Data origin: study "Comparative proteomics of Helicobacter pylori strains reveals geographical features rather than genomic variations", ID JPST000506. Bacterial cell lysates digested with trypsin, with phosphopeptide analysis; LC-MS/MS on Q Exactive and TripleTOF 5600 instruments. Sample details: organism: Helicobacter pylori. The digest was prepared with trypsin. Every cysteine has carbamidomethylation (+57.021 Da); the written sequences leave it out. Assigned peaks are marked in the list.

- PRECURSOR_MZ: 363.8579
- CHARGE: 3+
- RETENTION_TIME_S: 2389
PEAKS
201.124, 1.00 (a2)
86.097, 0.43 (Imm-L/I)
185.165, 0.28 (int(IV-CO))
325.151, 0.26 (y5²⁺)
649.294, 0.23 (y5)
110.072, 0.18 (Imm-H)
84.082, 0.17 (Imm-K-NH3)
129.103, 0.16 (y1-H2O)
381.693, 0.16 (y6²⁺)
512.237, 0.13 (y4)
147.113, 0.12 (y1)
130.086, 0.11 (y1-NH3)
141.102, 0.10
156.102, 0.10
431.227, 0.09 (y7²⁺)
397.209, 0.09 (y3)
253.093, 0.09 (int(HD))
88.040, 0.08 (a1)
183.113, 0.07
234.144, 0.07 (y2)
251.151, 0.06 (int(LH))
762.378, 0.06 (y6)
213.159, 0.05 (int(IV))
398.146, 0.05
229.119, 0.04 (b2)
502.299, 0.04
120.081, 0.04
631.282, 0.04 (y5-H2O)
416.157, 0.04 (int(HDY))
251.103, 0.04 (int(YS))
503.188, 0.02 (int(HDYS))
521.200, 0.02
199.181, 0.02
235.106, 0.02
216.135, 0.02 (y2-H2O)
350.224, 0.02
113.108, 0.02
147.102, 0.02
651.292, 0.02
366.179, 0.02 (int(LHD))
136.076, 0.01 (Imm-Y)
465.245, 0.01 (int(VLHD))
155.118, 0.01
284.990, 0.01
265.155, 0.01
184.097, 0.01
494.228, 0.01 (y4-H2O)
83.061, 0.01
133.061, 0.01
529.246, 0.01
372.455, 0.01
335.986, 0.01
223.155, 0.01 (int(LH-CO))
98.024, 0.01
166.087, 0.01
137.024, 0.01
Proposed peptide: DIVLHDYSK
Assignment confidence: 99%
Mods: none
Elemental formula: C49H76N12O16
Theoretical neutral mass: 1088.5502 Da
Error: +1.5 ppm
Bonds covered: 7 of 8
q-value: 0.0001
Observed mass: 1088.552 Da
Order not fixed by the main ion series: D1-I2